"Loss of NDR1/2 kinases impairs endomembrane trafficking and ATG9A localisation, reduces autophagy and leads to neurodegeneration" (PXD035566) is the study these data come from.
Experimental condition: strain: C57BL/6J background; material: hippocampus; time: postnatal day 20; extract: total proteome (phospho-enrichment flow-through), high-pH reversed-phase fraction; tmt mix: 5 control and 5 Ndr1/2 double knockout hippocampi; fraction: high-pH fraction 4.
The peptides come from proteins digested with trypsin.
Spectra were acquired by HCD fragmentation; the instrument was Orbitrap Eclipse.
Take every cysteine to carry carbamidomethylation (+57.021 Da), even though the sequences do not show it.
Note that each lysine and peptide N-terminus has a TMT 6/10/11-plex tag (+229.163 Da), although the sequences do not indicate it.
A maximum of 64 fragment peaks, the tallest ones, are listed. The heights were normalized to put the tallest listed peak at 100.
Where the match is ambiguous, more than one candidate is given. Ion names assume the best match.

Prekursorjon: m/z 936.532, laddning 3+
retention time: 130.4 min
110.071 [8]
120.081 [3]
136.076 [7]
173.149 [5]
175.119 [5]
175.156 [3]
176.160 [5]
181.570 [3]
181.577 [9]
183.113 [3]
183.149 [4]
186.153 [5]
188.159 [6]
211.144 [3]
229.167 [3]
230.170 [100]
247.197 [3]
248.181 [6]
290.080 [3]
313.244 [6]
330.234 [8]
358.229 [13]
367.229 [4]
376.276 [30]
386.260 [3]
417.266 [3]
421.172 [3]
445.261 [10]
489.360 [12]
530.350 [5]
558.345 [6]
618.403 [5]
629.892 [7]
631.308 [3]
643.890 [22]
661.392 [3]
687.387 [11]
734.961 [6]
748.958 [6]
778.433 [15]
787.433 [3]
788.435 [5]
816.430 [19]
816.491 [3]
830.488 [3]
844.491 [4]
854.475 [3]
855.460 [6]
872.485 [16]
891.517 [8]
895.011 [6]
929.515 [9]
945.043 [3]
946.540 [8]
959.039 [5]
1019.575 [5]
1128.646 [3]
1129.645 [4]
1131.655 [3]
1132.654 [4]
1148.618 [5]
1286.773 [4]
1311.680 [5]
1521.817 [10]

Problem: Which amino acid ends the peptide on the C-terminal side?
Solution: It is lysine (K).

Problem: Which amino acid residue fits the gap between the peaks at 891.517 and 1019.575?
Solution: For a gap of 128.058, the match is glutamine (Q), with residue mass 128.059.

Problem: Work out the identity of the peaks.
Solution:
136.076,immonium Y
183.149,int. PI-CO
211.144,int. PI
230.170,whole tag
290.080,int. CE
330.234,a1
358.229,b1
376.276,y1
417.266,a2
421.172,int. YEQ
445.261,b2
489.360,y2
530.350,a3
558.345,b3
618.403,y3
631.308,int. PIYEQ
643.890,b7²⁺
687.387,b4
748.958,b9²⁺
778.433,y4
788.435,a5
816.430,b5
830.488,b10²⁺
891.517,y5
895.011,b11²⁺
929.515,b6
959.039,b12²⁺
1019.575,y6
1148.618,y7
1286.773,b7
1311.680,y8
1521.817,y10

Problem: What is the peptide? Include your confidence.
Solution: QSLEELKPIYEQICEIK (prob. 99%)